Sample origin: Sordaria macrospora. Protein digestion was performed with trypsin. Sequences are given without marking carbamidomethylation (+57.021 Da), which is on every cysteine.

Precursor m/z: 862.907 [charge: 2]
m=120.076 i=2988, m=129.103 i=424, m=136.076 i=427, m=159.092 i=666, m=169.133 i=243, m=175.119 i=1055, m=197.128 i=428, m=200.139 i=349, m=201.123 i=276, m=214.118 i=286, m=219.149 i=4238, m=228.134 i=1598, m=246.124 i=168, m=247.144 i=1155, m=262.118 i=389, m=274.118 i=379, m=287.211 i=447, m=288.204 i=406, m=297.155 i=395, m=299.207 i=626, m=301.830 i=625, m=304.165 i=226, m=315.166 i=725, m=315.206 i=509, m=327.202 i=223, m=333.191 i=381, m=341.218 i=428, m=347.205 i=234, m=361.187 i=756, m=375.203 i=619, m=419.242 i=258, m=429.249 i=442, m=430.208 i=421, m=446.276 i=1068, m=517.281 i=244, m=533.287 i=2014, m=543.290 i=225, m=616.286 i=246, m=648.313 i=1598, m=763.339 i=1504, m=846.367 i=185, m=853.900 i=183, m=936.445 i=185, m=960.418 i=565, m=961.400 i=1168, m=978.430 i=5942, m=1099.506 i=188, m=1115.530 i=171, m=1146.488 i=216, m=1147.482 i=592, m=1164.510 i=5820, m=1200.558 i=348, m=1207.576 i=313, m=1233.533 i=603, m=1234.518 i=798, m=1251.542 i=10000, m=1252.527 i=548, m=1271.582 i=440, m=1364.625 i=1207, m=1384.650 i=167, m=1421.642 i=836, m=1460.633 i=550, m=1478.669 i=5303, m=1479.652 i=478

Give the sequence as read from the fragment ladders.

The neutral mass calculated from the precursor m/z 862.907 and charge 2+ is 1723.799 Da.

y ions in order from the C-terminus, measured from water plus a proton (19.018):
y1 175.119: +156.101 = R
y2 288.204: +113.085 = L/I
y3 419.242: +131.038 = M
y4 533.287: +114.045 = N
y5 648.313: +115.026 = D
y6 763.339: +115.026 = D
y8 978.430: +215.091 = possibly N + T, or Q + S (order not shown)
y9 1164.510: +186.080 = W
y10 1251.542: +87.032 = S
y11 1364.625: +113.083 = L/I
y12 1421.642: +57.017 = G
y13 1478.669: +57.027 = G
MH+ minus the last y ion: 246.14 = possibly F + V (order not shown)

b series from the N-terminal end, starting value H+ (1.007):
b2 247.144: +246.137 = possibly F + V (order not shown)
b3 304.165: +57.021 = G
b4 361.187: +57.022 = G

These singly charged ions give only part of the sequence: <246.137>GGLSW<215.091>DDNMLR. Each L may be isoleucine.

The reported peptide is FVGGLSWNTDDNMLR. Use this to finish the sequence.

The gap of 246.137 is FV, calculated 246.137.
The gap of 215.091 is NT, calculated 215.091.
Calculated mass 1723.799 Da; observed 1723.799 Da.

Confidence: 99%
Ions assigned: 175.119 [y1], 288.204 [y2], 419.242 [y3], 533.287 [y4], 648.313 [y5], 763.339 [y6], 978.430 [y8], 1164.510 [y9], 1251.542 [y10], 1364.625 [y11], 1421.642 [y12], 1478.669 [y13], 247.144 [b2], 304.165 [b3], 361.187 [b4], 960.418 [y8-H2O], 961.400 [y8-NH3], 1147.482 [y9-NH3], 1233.533 [y10-H2O], 1234.518 [y10-NH3], 543.290 [b6-H2O], 219.149 [a2], 333.191 [a4], 853.900 [parent-H2O++], 201.123 [internal-LS], 214.118 [internal-VGG], 228.134 [internal-GGL], 246.124 [internal-SW-CO], 274.118 [internal-SW], 315.166 [internal-GGLS], 327.202 [internal-VGGL], 159.092 [Imm-W]